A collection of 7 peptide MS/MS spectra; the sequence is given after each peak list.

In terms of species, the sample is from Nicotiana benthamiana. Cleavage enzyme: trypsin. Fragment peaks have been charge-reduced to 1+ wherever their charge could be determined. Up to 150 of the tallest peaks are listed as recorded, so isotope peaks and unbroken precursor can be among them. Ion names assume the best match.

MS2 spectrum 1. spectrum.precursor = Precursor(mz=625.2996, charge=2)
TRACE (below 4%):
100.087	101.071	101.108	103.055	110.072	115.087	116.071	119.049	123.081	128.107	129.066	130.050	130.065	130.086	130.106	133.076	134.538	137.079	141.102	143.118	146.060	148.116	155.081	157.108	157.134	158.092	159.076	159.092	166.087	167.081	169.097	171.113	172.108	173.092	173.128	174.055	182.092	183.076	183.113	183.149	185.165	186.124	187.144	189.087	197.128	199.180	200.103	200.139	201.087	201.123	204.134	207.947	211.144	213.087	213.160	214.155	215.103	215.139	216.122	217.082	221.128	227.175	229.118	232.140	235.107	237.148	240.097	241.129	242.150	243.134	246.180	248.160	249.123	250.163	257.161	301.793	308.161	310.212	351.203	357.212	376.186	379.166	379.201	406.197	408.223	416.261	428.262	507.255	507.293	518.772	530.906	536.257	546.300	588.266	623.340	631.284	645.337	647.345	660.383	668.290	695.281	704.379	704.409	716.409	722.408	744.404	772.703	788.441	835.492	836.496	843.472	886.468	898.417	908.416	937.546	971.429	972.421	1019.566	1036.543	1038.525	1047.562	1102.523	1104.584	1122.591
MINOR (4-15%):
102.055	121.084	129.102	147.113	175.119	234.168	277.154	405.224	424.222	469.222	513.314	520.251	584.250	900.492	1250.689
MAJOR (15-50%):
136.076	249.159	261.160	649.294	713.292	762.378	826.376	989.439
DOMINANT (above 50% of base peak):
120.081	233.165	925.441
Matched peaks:
  233.165 a2
  925.441 y7-CH4SO
  120.081 F immonium
  989.439 y7
  261.160 b2
  136.076 Y immonium
  713.292 y5
  649.294 y5-CH4SO
  762.378 y6-CH4SO
  826.376 y6
  249.159 internal IY-CO
  469.222 y3
  175.119 y1
  234.168 a2 M+1
  405.224 y3-CH4SO
  584.250 y4
  424.222 b3
  277.154 internal IY
  520.251 y4-CH4SO
  121.084 F immonium M+1
  102.055 E immonium
  215.139 internal LE-CO
  1038.525 y8-CH4SO
  250.163 internal IY-CO M+1
  137.079 Y immonium M+1
  243.134 internal LE
  971.429 y7-H2O
  1102.523 y8
  158.092 y1-NH3
  695.281 y5-H2O
  972.421 y7-NH3
  157.108 y1-H2O
  406.197 internal YLE
ID: FIYLEDFM[Oxidation]R, 0.99

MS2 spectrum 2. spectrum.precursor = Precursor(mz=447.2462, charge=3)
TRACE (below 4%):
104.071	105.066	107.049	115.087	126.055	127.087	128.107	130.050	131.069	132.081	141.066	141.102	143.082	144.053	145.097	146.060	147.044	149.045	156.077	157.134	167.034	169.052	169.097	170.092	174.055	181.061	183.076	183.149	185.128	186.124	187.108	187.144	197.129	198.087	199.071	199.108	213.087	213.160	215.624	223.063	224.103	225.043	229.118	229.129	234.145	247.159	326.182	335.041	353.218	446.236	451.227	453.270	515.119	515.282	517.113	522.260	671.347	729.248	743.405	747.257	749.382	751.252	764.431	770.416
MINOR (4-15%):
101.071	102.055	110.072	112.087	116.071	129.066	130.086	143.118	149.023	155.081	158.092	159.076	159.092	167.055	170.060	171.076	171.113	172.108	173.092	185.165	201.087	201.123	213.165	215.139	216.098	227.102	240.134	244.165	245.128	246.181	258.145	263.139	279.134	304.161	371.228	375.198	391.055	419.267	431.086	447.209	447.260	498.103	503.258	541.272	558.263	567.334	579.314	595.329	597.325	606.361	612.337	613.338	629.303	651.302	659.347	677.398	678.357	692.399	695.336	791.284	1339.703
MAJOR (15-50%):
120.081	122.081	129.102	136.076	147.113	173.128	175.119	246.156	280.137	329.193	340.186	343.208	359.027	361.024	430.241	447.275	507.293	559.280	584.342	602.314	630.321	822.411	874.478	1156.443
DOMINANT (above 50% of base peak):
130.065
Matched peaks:
  559.280 y5
  175.119 y1
  430.241 y4
  630.321 y6
  246.156 y2
  343.208 y3
  340.186 internal PEL
  102.055 a1
  597.325 b5
  579.314 b5-H2O
  172.108 y3²⁺
  541.272 y5-H2O
  158.092 y1-NH3
  258.145 b2
  240.134 b2-H2O
  692.399 b6-H2O
  112.087 R-NH3 immonium
  326.182 y3-NH3
  169.097 b3-H2O²⁺
  229.129 y2-NH3
  453.270 internal PELL
  247.159 y2 M+1
  743.405 y7
  215.624 y4²⁺
ID: EKPELLAESPAR, 0.99

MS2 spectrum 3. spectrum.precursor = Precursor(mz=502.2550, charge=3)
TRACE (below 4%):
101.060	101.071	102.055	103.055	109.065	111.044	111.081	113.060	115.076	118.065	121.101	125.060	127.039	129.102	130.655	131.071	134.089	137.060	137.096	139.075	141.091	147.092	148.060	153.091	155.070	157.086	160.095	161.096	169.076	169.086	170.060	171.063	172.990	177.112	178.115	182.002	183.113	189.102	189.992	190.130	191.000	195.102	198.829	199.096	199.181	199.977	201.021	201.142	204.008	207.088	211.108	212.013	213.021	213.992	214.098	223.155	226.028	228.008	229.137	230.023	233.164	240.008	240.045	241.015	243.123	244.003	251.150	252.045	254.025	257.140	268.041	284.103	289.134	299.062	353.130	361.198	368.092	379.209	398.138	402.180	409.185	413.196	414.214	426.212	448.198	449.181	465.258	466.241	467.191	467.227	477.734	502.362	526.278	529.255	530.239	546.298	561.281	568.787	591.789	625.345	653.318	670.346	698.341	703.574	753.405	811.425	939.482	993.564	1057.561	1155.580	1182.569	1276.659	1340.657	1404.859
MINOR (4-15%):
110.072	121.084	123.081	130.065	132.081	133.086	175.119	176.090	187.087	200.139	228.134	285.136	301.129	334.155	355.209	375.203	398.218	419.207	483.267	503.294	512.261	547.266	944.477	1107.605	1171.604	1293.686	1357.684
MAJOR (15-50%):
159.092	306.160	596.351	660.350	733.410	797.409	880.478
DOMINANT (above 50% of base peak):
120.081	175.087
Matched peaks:
  120.081 F immonium
  306.160 a2
  797.409 y6
  733.410 y6-CH4SO
  660.350 y5
  596.351 y5-CH4SO
  880.478 y7-CH4SO
  159.092 W immonium
  944.477 y7
  200.139 internal NL-CO
  419.207 y3
  110.072 H immonium
  547.266 y4
  228.134 internal NL
  1107.605 y9-CH4SO
  1171.604 y9
  334.155 b2
  355.209 y3-CH4SO
  483.267 y4-CH4SO
  301.129 internal WN
  285.136 internal FH
  121.084 F immonium M+1
  375.203 internal NLF
  1357.684 y10
  398.218 internal LFH
  175.119 y1
  512.261 internal NLFH
  1293.686 y10-CH4SO
  414.214 internal WNL
  1057.561 y8
  251.150 internal HL
  529.255 y4-H2O
  448.198 b3
  1340.657 y10-NH3
  160.095 W immonium M+1
  257.140 internal FH-CO
  223.155 internal HL-CO
  993.564 y8-CH4SO
  402.180 y3-NH3
  526.278 internal FHLQ
  379.209 internal HLQ
  101.071 Q immonium
  561.281 b4
  229.137 internal NL M+1
  530.239 y4-NH3
  201.142 internal NL-CO M+1
ID: FWNLFHLQPM[Oxidation]R, 0.95

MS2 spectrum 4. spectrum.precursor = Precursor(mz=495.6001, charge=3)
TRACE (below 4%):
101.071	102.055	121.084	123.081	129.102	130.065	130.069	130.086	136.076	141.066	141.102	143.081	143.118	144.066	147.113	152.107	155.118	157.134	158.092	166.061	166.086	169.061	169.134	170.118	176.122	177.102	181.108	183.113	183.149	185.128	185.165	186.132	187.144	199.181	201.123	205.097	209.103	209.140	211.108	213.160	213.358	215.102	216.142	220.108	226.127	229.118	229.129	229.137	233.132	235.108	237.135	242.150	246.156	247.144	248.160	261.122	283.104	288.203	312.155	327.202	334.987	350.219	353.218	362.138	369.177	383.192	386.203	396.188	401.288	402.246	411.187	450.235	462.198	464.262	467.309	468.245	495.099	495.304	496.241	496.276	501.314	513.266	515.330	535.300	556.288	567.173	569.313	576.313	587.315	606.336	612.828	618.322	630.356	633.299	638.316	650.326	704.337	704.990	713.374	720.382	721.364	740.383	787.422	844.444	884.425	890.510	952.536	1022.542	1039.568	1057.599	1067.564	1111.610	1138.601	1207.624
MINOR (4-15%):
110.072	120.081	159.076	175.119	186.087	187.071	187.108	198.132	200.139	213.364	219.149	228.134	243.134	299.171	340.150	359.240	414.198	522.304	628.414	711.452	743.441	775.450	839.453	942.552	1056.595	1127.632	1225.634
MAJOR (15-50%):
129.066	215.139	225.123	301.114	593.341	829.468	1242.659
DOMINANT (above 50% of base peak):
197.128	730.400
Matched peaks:
  730.400 y6
  829.468 y7
  215.139 a2
  593.341 y5
  1242.659 y11
  301.114 internal DAN
  225.123 b2-H2O
  522.304 y4
  340.150 b3-H2O
  1056.595 y9
  942.552 y8
  159.076 internal DA-CO
  110.072 H immonium
  414.198 internal IDAN
  175.119 y1
  1127.632 y10
  187.071 internal DA
  200.139 internal NL-CO
  186.087 internal AN
  228.134 internal NL
  299.171 internal ANL
  1225.634 y11-NH3
  359.240 y3
  243.134 b2
  237.135 internal VH
  102.055 a1
  136.076 Y immonium
  209.103 internal HA
  216.142 a2 M+1
  327.202 internal NLV
  246.156 y2
  1039.568 y9-NH3
  157.134 internal LA-CO
  185.128 internal LA
  411.187 b4-H2O
  185.165 internal LV-CO
  350.219 internal LVH
  229.118 internal ID
  226.127 b2-H2O M+1
  158.092 y1-NH3
  229.129 y2-NH3
  713.374 y6-NH3
  638.316 b6-H2O
  201.123 internal ID-CO
  235.108 internal AY
  213.160 internal LV
  612.828 y11-H2O²⁺
  176.122 y1 M+1
  181.108 internal HA-CO
  464.262 internal NLVH
  1057.599 y9 M+1
  576.313 y5-NH3
  229.137 internal NL M+1
  209.140 internal VH-CO
ID: EIDANLVHAYLAR, 0.99

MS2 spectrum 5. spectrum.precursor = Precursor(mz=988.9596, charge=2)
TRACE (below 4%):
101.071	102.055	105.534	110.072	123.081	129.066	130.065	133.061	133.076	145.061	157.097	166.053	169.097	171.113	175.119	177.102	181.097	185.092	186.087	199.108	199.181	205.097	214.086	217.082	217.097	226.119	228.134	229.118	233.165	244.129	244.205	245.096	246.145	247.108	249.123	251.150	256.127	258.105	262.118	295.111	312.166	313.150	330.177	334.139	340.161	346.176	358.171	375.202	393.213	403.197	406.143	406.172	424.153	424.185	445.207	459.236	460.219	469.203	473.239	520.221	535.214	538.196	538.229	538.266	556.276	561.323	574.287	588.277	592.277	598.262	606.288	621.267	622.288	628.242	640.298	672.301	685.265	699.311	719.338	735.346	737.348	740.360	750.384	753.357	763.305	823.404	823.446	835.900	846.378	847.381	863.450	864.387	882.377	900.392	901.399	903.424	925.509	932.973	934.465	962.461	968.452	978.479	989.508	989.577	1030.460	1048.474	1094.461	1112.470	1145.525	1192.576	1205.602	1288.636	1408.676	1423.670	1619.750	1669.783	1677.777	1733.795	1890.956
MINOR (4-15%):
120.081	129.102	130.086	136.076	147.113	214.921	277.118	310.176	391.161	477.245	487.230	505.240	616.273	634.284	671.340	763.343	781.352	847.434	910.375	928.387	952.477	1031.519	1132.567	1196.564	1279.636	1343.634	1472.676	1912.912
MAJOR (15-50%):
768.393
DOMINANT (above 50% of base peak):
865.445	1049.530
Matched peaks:
  865.445 y7
  1049.530 y9
  768.393 y6
  1196.564 y10
  1343.634 y11
  671.340 y5
  120.081 F immonium
  616.273 b7-H2O
  310.176 y2
  1132.567 y10-CH4SO
  1279.636 y11-CH4SO
  952.477 y8
  147.113 y1
  477.245 a6
  129.102 y1-H2O
  1472.676 y12
  136.076 Y immonium
  928.387 b9
  763.343 b8-H2O
  847.434 y7-H2O
  391.161 internal GGFE
  1031.519 y9-H2O
  487.230 b6-H2O
  910.375 b9-H2O
  277.118 internal FE
  634.284 b7
  505.240 b6
  130.086 y1-NH3
  781.352 b8
  1408.676 y12-CH4SO
  473.239 y3
  606.288 a7
  340.161 b5-H2O
  295.111 internal FM[Oxidation]
  719.338 internal PPPTYY
  262.118 internal GGF
  753.357 a8
  424.185 internal FEF
  556.276 y4-H2O
  199.108 internal PT
  393.213 internal PPPT
  330.177 a5
  406.143 internal EFM[Oxidation]-H2O
  574.287 y4
  205.097 internal GF
  244.129 b3
  424.153 internal EFM[Oxidation]
  622.288 internal PPTYY
  864.387 b9-CH4SO
  1112.470 b11
  177.102 internal GF-CO
  358.171 b5
  1048.474 b11-CH4SO
  157.097 internal GV
  181.097 internal PT-H2O
  1145.525 b12-CH4SO
  185.092 internal PS
  934.465 y8-H2O
  334.139 internal GFE
  1669.783 y15-CH4SO
  750.384 y6-H2O
  1094.461 b11-H2O
  901.399 a9 M+1
  900.392 a9
  249.123 internal FE-CO
  171.113 internal PT-CO
  1733.795 y15
  1619.750 y13
  245.096 internal M[Oxidation]P
  102.055 E immonium
  226.119 b3-H2O
  145.061 b2
ID: SGVGGFEFM[Oxidation]PSPPPTYYK, 0.99

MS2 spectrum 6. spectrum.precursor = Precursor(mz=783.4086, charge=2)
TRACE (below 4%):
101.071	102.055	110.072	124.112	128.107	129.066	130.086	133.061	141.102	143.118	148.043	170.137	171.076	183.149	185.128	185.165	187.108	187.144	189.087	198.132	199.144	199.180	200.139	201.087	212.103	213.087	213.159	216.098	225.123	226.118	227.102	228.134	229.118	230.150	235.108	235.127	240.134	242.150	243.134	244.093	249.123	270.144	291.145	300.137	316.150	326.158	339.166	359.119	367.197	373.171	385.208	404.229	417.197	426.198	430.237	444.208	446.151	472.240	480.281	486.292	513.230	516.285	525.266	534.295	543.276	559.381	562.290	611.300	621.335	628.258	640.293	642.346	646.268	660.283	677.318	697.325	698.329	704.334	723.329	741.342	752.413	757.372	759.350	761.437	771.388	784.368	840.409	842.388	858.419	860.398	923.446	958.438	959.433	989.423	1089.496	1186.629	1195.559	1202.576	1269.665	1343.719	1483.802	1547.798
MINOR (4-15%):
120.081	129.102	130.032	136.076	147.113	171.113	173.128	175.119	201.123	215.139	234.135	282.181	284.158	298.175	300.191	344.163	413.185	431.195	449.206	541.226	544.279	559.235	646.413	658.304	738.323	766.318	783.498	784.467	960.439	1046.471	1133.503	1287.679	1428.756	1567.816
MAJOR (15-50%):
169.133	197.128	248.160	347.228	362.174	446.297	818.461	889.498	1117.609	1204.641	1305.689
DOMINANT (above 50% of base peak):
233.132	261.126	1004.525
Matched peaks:
  233.132 a2
  261.126 b2
  1004.525 y10
  1305.689 y13
  1204.641 y12
  889.498 y9
  362.174 b3
  818.461 y8
  347.228 y3
  248.160 y2
  1117.609 y11
  446.297 y4
  197.128 b2-CH4SO
  646.413 y6
  147.113 y1
  431.195 b4-H2O
  298.175 b3-CH4SO
  129.102 y1-H2O
  201.123 internal SL
  234.135 a2 M+1
  173.128 internal SL-CO
  544.279 b5-H2O
  1287.679 y13-H2O
  215.139 internal LT
  300.191 internal SIV
  449.206 b4
  344.163 b3-H2O
  282.181 internal SIV-H2O
  230.150 y2-H2O
  130.086 y1-NH3
  101.071 internal AG-CO
  559.381 y5
  761.437 y7
  189.087 internal TS
  1186.629 y12-H2O
  171.076 internal TS-H2O
  229.118 internal LD
  677.318 b6
  417.197 internal TSLD
  534.295 a5
  185.165 internal IV-CO
  316.150 internal SLD
  385.208 b4-CH4SO
  187.144 internal LT-CO
  213.159 internal IV
  359.119 internal DAGD
  373.171 internal GDSI
  244.093 internal DAG
  129.066 internal AG
  198.132 b2-CH4SO M+1
  199.144 internal VV
  989.423 b10-H2O
  562.290 b5
ID: M[Oxidation]LTSLDAGDSIVVTK, 0.99

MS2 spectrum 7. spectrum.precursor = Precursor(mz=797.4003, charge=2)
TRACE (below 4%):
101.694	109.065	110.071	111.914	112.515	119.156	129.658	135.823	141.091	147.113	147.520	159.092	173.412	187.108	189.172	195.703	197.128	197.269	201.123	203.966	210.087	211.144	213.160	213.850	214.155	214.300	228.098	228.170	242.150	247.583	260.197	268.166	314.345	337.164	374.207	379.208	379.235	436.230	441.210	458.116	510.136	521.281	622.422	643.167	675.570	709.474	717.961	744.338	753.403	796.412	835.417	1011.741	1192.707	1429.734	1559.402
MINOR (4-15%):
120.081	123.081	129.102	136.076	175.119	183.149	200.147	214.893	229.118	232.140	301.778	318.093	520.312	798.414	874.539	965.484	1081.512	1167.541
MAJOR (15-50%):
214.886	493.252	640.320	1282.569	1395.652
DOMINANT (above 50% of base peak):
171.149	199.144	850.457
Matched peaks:
  850.457 y8
  171.149 a2
  199.144 b2
  1282.569 y12
  1395.652 y13
  640.320 y6
  493.252 y5
  1167.541 y11
  965.484 y9
  120.081 F immonium
  229.118 internal LD
  232.140 y2
  175.119 y1
  183.149 internal PL-CO
  200.147 b2 M+1
  318.093 internal DSD
  201.123 internal LD-CO
  213.160 internal VL
  436.230 y4
  744.338 b7
  379.208 y3
  753.403 y7
  211.144 internal PL
ID: VVLDSDDPLFGGFGR, 0.99